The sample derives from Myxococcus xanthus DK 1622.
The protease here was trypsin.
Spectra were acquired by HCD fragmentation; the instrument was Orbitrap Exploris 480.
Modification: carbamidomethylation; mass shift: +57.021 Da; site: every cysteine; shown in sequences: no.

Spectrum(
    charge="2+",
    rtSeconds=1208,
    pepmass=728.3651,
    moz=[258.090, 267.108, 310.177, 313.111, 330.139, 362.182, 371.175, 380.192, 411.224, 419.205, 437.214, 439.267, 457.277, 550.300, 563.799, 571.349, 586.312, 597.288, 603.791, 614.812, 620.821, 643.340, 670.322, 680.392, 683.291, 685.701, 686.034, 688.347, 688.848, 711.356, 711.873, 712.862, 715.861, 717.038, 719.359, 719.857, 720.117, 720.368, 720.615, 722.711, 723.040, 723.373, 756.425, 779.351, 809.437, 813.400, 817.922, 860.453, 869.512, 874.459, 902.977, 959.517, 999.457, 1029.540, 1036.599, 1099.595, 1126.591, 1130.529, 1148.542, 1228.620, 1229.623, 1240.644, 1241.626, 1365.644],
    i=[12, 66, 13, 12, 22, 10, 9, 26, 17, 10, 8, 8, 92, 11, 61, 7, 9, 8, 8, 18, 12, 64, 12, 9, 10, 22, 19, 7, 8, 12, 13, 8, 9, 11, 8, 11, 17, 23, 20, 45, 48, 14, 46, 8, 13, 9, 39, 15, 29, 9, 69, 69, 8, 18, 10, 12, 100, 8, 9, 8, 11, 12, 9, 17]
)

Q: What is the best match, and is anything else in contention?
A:
1) TNNPCLLGEPGVGK (confidence 99%)

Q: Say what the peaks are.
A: 457.28 -> y5; 643.34 -> y7; 756.43 -> y8; 869.51 -> y9; 1029.54 -> y10; 1126.59 -> y11; 563.80 -> y11(2+); 1240.64 -> y12; 620.82 -> y12(2+); 330.14 -> b3; 813.40 -> b7; 999.46 -> b9; 313.11 -> b3-NH3; 719.36 -> precursor-H2O(2+); 719.86 -> precursor-NH3(2+); 371.18 -> internal PCL; 670.32 -> internal PCLLGE